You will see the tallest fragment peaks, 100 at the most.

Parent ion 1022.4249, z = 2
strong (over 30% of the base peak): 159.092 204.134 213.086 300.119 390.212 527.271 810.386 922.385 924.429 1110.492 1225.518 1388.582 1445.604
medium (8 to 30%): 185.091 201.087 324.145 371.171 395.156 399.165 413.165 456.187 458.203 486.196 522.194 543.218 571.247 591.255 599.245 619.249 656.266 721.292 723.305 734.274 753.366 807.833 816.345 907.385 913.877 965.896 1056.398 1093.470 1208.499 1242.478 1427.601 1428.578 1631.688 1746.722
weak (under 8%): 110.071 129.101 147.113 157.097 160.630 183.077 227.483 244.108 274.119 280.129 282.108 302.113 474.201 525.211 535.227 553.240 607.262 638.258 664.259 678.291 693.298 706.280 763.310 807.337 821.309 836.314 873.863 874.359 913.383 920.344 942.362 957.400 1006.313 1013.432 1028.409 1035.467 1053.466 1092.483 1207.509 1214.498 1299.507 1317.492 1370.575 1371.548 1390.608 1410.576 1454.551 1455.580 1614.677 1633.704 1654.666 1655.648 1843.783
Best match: (ac)-ASPDWGYDGENGPEHWGK
How sure: confident
Bond coverage: 16 of 17 | Neutral mass: 2042.835 Da | Residues the ladder does not order: P13-E14
Peak labels: 110.071 immonium H | 129.101 y1-H2O | 147.113 y1 | 157.097 internal-SP-CO | 159.092 immonium W | 183.077 b2-H2O | 185.091 internal-SP | 201.087 b2 | 204.134 y2 | 213.086 internal-PD | 244.108 internal-WG | 274.119 internal-DW-CO | 280.129 b3-H2O | 282.108 internal-SPD-H2O | 300.119 internal-SPD | 302.113 internal-DW | 324.145 internal-HW | 390.212 y3 | 395.156 b4-H2O | 399.165 internal-PDW | 413.165 b4 | 456.187 internal-PDWG | 486.196 internal-SPDW | 522.194 internal-DWGY | 527.271 y4 | 571.247 a5 | 599.245 b5 | 607.262 internal-PEHWG | 619.249 internal-PDWGY | 638.258 b6-H2O | 656.266 b6 | 723.305 y13²⁺ | 734.274 internal-PDWGYD | 753.366 y6 | 807.337 y14-H2O²⁺ | 807.833 y14-NH3²⁺ | 810.386 y7 | 816.345 y14²⁺ | 873.863 y15²⁺ | 874.359 y15²⁺ isotope | 913.383 y16-H2O²⁺ | 913.877 y16-NH3²⁺ | 922.385 y16²⁺ | 924.429 y8 | 965.896 y17²⁺ | 1035.467 y9-H2O | 1053.466 y9 | 1092.483 y10-H2O | 1093.470 y10-NH3 | 1110.492 y10 | 1207.509 y11-H2O | 1208.499 y11-NH3 | 1225.518 y11 | 1370.575 y12-H2O | 1371.548 y12-NH3 | 1388.582 y12 | 1427.601 y13-H2O | 1428.578 y13-NH3 | 1445.604 y13 | 1631.688 y14 | 1746.722 y15

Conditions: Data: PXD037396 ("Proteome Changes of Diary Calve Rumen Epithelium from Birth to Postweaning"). Material from Bos taurus was analysed. Conditions of this sample: strain: Holstein; material: rumen epithelium. Peptides were produced with trypsin as the protease. Tandem mass spectra were obtained on Q Exactive HF by means of HCD fragmentation.